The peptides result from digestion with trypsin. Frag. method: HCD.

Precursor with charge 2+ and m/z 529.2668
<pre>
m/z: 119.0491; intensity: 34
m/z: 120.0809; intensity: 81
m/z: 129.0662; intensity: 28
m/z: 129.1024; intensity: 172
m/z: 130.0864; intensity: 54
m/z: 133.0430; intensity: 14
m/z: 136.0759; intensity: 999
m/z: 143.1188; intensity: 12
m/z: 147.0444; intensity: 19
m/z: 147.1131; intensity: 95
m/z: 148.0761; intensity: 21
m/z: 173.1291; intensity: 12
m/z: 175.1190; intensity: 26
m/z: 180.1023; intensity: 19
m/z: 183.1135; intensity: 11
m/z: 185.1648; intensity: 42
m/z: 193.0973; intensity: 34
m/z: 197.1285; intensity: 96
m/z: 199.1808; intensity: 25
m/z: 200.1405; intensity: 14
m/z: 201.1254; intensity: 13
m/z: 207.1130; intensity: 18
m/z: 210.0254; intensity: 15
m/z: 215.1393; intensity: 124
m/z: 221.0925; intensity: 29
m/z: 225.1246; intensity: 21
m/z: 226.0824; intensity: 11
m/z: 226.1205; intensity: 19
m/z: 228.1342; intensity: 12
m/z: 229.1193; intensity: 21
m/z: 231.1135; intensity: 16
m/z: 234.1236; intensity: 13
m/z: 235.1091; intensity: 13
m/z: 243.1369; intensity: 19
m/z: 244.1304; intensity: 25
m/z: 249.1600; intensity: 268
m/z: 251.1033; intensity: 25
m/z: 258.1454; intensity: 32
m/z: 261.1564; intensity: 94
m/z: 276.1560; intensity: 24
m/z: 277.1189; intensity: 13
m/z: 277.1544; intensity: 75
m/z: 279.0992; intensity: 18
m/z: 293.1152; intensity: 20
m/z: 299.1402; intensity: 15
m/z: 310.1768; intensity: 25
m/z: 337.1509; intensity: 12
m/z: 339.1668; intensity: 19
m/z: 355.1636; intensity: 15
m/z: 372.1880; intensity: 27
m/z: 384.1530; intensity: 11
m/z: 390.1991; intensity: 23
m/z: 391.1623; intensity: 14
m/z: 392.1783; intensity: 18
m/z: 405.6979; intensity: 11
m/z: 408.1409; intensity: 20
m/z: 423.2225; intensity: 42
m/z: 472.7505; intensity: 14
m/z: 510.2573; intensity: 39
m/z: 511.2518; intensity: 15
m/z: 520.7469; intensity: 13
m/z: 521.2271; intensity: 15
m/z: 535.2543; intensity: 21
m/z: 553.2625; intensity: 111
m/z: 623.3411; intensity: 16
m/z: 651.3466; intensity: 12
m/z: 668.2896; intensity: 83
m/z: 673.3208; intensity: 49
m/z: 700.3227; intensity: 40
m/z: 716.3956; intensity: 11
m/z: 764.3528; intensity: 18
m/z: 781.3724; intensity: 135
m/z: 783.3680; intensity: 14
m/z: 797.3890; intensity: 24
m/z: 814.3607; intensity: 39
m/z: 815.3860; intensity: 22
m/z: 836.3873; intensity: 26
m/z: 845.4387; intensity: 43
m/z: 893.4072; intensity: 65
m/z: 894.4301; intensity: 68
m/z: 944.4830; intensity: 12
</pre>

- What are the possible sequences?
  #1 YLIDYENK (prob. 99%)

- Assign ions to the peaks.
  129.1024 y1-H2O | 130.0864 y1-NH3 | 136.0759 imm Y | 147.1131 y1 | 201.1254 int. ID-CO | 229.1193 int. ID | 244.1304 y2-NH3 | 249.1600 a2 | 251.1033 int. DY-CO | 261.1564 y2 | 277.1544 b2 | 279.0992 int. DY | 293.1152 int. YE | 372.1880 y3-H2O | 390.1991 y3 | 408.1409 int. DYE | 520.7469 parent-NH3++ | 521.2271 int. IDYE | 535.2543 y4-H2O | 553.2625 y4 | 668.2896 y5 | 764.3528 y6-NH3 | 781.3724 y6 | 893.4072 b7-H2O
Likely interfering peptide: YGYYSFEK/2 at m/z 528.74, with 221.0925 b2 | 276.1560 y2 | 384.1530 b3 | 423.2225 y3 | 510.2573 y4 | 673.3208 y5 | 836.3873 y6